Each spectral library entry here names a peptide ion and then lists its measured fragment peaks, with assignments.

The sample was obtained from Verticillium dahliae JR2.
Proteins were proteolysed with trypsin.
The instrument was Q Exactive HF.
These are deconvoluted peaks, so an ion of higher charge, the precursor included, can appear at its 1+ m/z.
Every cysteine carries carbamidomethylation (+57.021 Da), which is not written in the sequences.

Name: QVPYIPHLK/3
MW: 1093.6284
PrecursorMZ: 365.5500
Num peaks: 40
84.045 7 immonium Q-NH3
84.081 11 immonium K-NH3
86.097 77 immonium L/I
101.071 3 a1
110.072 16 immonium H
129.103 13 y1-H2O
130.086 8 y1-NH3
136.076 24 immonium Y
138.091 11
147.113 13 y1
155.118 17
166.061 8
182.129 35
183.113 100
200.140 55 a2
207.124 7 int(PH-CO)
210.124 46 b2-H2O
211.108 6 b2-NH3
221.625 3
223.660 4
228.135 13 b2
233.129 57 int(PY-CO)
235.119 90 int(PH)
247.658 15 y4++
249.159 15
251.150 20 int(HL)
260.198 19 y2
261.124 42 int(PY)
304.663 12
307.176 13 b3-H2O
348.203 21 int(IPH)
374.209 4 int(PYI)
397.256 26 y3
470.242 31 b4-H2O
476.297 7 y4-H2O
494.308 94 y4
607.391 13 y5
624.352 3
770.458 20 y6
867.507 41 y7
Chance of being right: 0.99

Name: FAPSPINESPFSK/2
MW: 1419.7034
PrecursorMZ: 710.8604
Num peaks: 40
110.072 5
120.081 25 immonium F
129.102 8 y1-H2O
130.086 2 y1-NH3
136.076 5
141.102 2 int(AP-CO)
147.113 8 y1
153.121 1
157.097 19 int(PS-CO)
167.081 2 int(PS-H2O)
169.097 1 int(AP)
183.150 15 int(PI-CO)
185.092 24 int(PS)
191.117 14 a2
207.113 3
211.145 5 int(PI)
219.114 9 b2
234.145 7 y2
264.134 2
264.474 1
325.186 3 int(PIN)
442.154 2
477.267 2
477.764 6
478.268 17 y4
534.310 2
544.274 2 y10-H2O++
565.297 9 y5
605.517 2
694.349 2 y6
719.420 4
808.383 32 y7
833.501 4
921.470 7 y8
922.457 2
929.451 7
1018.521 100 y9
1105.550 22 y10
1202.603 38 y11
1394.427 2
Chance of being right: 0.99

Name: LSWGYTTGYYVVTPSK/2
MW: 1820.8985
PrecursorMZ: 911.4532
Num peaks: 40
129.103 6 y1-H2O
132.066 6
136.076 8 immonium Y
147.113 7 y1
159.092 26 immonium W
175.120 7
183.150 7
187.145 9
215.139 11
234.145 7 y2
244.109 5
245.150 30
272.172 27
273.144 18
331.198 22 y3
344.183 10
356.182 33
360.224 7
374.193 20
426.213 6 b4-H2O
432.246 15 y4
469.267 21
475.252 12
616.321 16
689.386 6
804.405 6
891.444 10
978.474 17
1013.529 8 y9
1102.521 5
1107.520 24
1114.591 8
1152.517 7
1206.586 21
1215.626 11 y11
1335.632 15
1435.702 12 y13
1448.709 5
1550.738 6
1820.901 100
Chance of being right: 0.99

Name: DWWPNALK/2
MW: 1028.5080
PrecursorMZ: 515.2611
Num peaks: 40
72.081 2
84.081 2 immonium K-NH3
86.097 11 immonium L/I
88.040 3 a1
120.081 2
129.103 7 y1-H2O
130.065 9
130.086 2 y1-NH3
132.081 19
143.045 27
147.113 10 y1
158.085 5
159.092 87 immonium W
169.076 2
170.060 7
187.087 23
212.103 10 int(PN)
214.098 4
239.081 2
256.108 12
260.197 6 y2
267.076 3
271.123 5
274.119 100 a2
283.139 40 int(PNA)
284.103 27 b2-H2O
302.114 38 b2
331.234 7 y3
351.202 2
368.229 6
396.224 14 int(PNAL)
398.183 4 int(WPN)
445.279 8 y4
469.219 5 int(WPNA)
542.331 80 y5
554.308 5
582.305 5
710.399 5
711.382 8 y6-NH3
728.409 49 y6
Chance of being right: 0.99

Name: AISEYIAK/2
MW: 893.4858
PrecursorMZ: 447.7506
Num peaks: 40
70.066 4
84.045 2 immonium E-H2O
84.082 6 immonium K-NH3
86.097 66 immonium L/I
91.058 2
102.056 4 immonium E
110.072 4
120.081 22
129.102 9 y1-H2O
130.087 2 y1-NH3
136.076 11 immonium Y
143.082 2
147.112 9 y1
149.024 2
157.134 100 a2
159.092 2
165.102 7
175.120 6
185.128 16 b2
200.140 4 y2-H2O
204.135 2
217.083 9 int(SE)
218.150 16 y2
246.155 3
248.159 2
249.160 2
250.119 2
276.135 2
331.235 8 y3
359.030 2
361.026 15
364.690 2
380.146 23 int(SEY)
395.228 3
465.227 2
493.228 2 int(ISEY)
494.296 6 y4
617.325 4
618.329 9
710.373 41 y6
Chance of being right: 0.98